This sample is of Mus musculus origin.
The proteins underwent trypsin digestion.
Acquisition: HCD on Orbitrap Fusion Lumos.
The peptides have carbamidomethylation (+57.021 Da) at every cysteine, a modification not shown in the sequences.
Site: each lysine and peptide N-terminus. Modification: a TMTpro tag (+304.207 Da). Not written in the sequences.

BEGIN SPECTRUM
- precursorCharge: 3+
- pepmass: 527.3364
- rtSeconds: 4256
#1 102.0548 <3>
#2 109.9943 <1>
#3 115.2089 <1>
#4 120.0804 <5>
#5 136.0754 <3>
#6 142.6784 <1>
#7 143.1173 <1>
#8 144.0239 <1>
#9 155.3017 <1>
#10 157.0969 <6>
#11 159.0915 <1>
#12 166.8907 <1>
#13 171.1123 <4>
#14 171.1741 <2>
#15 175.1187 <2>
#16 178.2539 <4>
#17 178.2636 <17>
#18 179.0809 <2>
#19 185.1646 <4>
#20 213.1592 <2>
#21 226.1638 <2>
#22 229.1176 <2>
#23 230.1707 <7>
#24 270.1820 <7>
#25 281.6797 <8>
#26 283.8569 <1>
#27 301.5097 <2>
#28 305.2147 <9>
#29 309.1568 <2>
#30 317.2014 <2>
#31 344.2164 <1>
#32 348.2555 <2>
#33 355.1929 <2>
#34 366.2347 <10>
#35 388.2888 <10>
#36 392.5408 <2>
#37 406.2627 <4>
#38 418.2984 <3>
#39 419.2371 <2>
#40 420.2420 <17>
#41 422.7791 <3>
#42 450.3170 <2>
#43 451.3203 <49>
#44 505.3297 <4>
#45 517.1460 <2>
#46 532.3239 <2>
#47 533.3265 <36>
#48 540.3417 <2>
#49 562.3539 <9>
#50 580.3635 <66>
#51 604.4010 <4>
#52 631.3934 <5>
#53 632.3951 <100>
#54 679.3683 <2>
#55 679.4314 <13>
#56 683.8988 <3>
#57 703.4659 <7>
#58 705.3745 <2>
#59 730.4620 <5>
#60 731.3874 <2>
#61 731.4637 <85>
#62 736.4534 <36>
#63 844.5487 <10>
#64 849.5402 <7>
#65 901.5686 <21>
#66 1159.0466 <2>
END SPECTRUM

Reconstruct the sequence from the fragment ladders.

Charge 3+ and m/z 527.3364 put the neutral mass of the precursor at 1578.987 Da.

y-ion series, C-terminus onward, starting at 19.018 (water plus a proton):
y1 451.3203: +432.3025 = K(+304.21)
y2 580.3635: +129.0432 = E
y3 679.4314: +99.0679 = V
y4 736.4534: +57.0220 = G
y5 849.5402: +113.0868 = L/I
Remainder from the last y ion to MH+: 730.45 = residues not identified by this step

b series, read from the N-terminus, starting from a proton (1.007):
b1 420.2420: +419.2347 = D with the terminal +304.21
b2 533.3265: +113.0845 = L/I
b3 632.3951: +99.0686 = V
b4 731.4637: +99.0686 = V
b5 844.5487: +113.0850 = L/I
b6 901.5686: +57.0199 = G
Taking water and the last b ion from MH+ leaves 660.42 = residues not identified by this step

The spectrum matches DIVVLGVEK, whose calculated mass is 1578.984 Da. The masses do not tell L from I, so that choice is not read from the ladders.

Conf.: almost certain, 99%
Annotated peaks:
102.0548	immonium E
143.1173	int(LG-CO)
157.0969	int(GV)
171.1123	int(LG)
185.1646	int(IV-CO)
213.1592	int(IV)
226.1638	y(1)^2
229.1176	int(VE)
270.1820	int(VLG)
281.6797	y(2)-H2O^2
305.2147	whole tag
420.2420	b(1)
451.3203	y(1)
505.3297	a(2)
533.3265	b(2)
562.3539	y(2)-H2O
580.3635	y(2)
604.4010	a(3)
632.3951	b(3)
679.4314	y(3)
703.4659	a(4)
731.4637	b(4)
736.4534	y(4)
844.5487	b(5)
849.5402	y(5)
901.5686	b(6)